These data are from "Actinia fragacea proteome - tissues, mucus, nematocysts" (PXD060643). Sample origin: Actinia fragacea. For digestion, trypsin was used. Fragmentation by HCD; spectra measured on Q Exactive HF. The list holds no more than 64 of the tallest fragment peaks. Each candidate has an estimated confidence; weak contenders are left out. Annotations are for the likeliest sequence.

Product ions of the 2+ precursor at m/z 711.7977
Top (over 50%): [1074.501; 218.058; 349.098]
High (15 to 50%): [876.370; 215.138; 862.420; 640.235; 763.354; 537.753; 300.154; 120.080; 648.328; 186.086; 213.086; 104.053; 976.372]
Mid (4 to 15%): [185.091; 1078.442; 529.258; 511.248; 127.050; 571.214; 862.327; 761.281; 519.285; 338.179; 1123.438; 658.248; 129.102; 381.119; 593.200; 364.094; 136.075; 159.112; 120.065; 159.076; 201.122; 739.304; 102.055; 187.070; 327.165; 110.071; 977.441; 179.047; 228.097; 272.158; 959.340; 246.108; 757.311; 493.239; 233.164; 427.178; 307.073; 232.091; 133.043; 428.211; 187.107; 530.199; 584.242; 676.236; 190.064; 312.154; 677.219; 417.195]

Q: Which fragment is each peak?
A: y5 at 519.285, y6 +E at 648.328, y7 +D at 763.354, y8 +V at 862.420, y9 +D at 977.441, y10 +P at 1074.501, y10(2+) at 537.753, b2 +C[Carbamidomethyl]G at 218.058, b3 +M at 349.098, a1 at 133.043, a2 at 190.064, internal SGS at 232.091, internal PDV at 312.154, internal PDVD at 427.178, imm(E) at 102.055, imm(M) at 104.053

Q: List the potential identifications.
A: C[Carbamidomethyl]GMPDVDESGSRI
How sure: 99%
Next best: none in contention